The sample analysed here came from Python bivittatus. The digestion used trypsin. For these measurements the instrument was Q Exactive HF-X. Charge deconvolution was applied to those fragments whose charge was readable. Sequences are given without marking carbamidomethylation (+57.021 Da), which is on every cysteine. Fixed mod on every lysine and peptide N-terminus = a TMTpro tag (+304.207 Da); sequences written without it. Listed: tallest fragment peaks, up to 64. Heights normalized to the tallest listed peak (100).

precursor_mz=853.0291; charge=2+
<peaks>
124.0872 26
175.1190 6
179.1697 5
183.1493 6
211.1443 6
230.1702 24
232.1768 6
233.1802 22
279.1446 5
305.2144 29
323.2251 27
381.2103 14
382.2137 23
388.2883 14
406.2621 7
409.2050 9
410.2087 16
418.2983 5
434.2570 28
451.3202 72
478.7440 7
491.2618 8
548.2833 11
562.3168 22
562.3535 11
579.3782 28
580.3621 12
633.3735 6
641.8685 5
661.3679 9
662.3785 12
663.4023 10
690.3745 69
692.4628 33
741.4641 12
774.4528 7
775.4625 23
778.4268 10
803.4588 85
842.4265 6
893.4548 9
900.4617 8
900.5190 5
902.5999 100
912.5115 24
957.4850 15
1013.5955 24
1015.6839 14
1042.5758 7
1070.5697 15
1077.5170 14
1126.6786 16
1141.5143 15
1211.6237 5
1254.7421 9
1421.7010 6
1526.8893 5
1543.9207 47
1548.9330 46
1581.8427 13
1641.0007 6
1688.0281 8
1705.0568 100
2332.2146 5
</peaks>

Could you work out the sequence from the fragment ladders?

The precursor is at m/z 853.0291, its charge is 2+, and its neutral mass is 1704.044 Da.

Series: y; read from: C-terminus; start: water plus a proton (19.018):
y1 451.3202: +432.3024 = K(+304.21)
y2 579.3782: +128.0580 = Q
y3 692.4628: +113.0846 = L/I
y5 902.5999: +210.1371 = a gap (could be L/I + P, in either order)
y6 1015.6839: +113.0840 = L/I
Last y ion to MH+: 689.37 = an unread stretch

We read the b series from the N-terminus, starting from a proton (1.007):
b1 434.2570: +433.2497 = E with the terminal +304.21
b2 562.3168: +128.0598 = Q
b3 690.3745: +128.0577 = Q
b4 803.4588: +113.0843 = L/I
b5 900.5190: +97.0602 = P
b6 1013.5955: +113.0765 = L/I
b7 1126.6786: +113.0831 = L/I
b8 1254.7421: +128.0635 = Q
Subtracting water and the last b ion from MH+: 432.30 = K(+304.21)

Peptide match EQQLPIIQK; calc. mass 1704.043 Da. Telling L from I takes more than these masses.

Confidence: 0.99
Peaks accounted for: 183.1493 (internal LP-CO), 211.1443 (internal LP), 305.2144 (intact tag), 406.2621 (a1), 434.2570 (b1), 451.3202 (y1), 562.3168 (b2), 562.3535 (y2-NH3), 579.3782 (y2), 662.3785 (a3), 690.3745 (b3), 692.4628 (y3), 775.4625 (a4), 803.4588 (b4), 900.5190 (b5), 902.5999 (y5), 1013.5955 (b6), 1015.6839 (y6), 1126.6786 (b7), 1254.7421 (b8), 1705.0568 (precursor)